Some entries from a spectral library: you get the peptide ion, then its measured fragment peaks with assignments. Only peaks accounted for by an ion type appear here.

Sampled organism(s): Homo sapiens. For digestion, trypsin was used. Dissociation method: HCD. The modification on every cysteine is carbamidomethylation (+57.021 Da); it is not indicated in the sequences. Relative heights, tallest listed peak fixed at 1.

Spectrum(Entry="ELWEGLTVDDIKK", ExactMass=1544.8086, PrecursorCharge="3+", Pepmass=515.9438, peaks=[(102.055, 0.11, "a1"), (129.102, 0.38, "y1-H2O"), (130.086, 0.10, "y1-NH3"), (143.118, 0.19, "internal GL-CO"), (147.113, 0.20, "y1"), (159.092, 1.00, "imm. W"), (171.113, 0.09, "internal GL"), (173.128, 0.14, "internal TV-CO"), (187.071, 0.11, "internal EG"), (201.123, 0.08, "internal TV"), (215.139, 0.41, "a2"), (225.123, 0.07, "b2-H2O"), (243.134, 0.05, "b2"), (275.208, 0.14, "y2"), (288.134, 0.06, "internal WE-CO"), (316.126, 0.11, "internal WE"), (373.151, 0.08, "internal WEG"), (388.291, 0.10, "y3"), (409.733, 0.06, "y7++"), (411.201, 0.11, "b3-H2O"), (494.786, 0.07, "y9++"), (503.319, 0.09, "y4"), (510.269, 0.05, "precursor-NH3+++"), (550.304, 0.15, "y10-H2O++"), (618.346, 0.37, "y5"), (643.341, 0.31, "y11-H2O++"), (717.414, 0.23, "y6"), (818.461, 0.33, "y7"), (988.567, 0.17, "y9")])
Confidence: 99%

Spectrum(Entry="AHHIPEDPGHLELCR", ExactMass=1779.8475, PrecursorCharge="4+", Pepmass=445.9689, peaks=[(102.055, 0.03, "imm. E"), (110.072, 1.00, "imm. H"), (112.087, 0.03, "imm. R-NH3"), (127.087, 0.03, "internal PG-CO"), (155.081, 0.05, "internal PG"), (175.119, 0.31, "y1"), (195.088, 0.09, "internal GH"), (199.108, 0.14, "internal PE-CO"), (209.103, 0.28, "b2"), (223.155, 0.18, "internal HI-CO"), (227.102, 0.08, "internal PE"), (251.149, 0.16, "internal HI"), (270.107, 0.03, "internal DPG"), (275.122, 0.03, "internal HH"), (292.140, 0.09, "internal PGH"), (318.122, 0.08, "y2-NH3"), (328.151, 0.54, "b3-H2O"), (335.149, 0.08, "y2"), (342.130, 0.19, "internal PED"), (346.162, 0.53, "b3"), (414.212, 0.26, "y6++"), (442.723, 0.07, "y7++"), (448.232, 0.17, "y3"), (459.246, 0.13, "b4"), (491.251, 0.25, "y8++"), (577.275, 0.35, "y4"), (690.359, 0.40, "y5"), (827.414, 0.09, "y6"), (884.440, 0.10, "y7"), (981.483, 0.15, "y8")])
Confidence: 99%

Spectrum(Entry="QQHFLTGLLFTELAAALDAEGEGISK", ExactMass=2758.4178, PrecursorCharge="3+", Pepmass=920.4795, peaks=[(201.122, 0.26, "internal IS"), (215.138, 0.27, "internal LT"), (229.119, 0.18, "internal LD"), (234.145, 0.50, "y2"), (243.134, 0.20, "internal EL"), (404.251, 0.36, "y4"), (519.789, 0.18, "b9++"), (590.313, 0.62, "y6"), (634.841, 0.49, "b11-H2O++"), (699.365, 0.48, "b12-H2O++"), (708.374, 0.33, "b12++"), (719.355, 0.26, "y7"), (737.373, 0.18, "y15++"), (790.394, 0.45, "y8"), (800.428, 0.19, "b14++"), (812.409, 0.19, "b7"), (905.417, 0.96, "y9"), (908.460, 0.19, "b8-NH3"), (925.484, 0.67, "b8"), (1000.503, 0.49, "y10-H2O"), (1018.500, 1.00, "y10"), (1021.546, 0.31, "b9-NH3"), (1038.581, 0.62, "b9"), (1089.541, 0.86, "y11"), (1160.577, 0.94, "y12"), (1185.636, 0.42, "b10"), (1231.615, 0.43, "y13"), (1344.713, 0.19, "y14"), (1473.750, 0.22, "y15")])
Confidence: 99%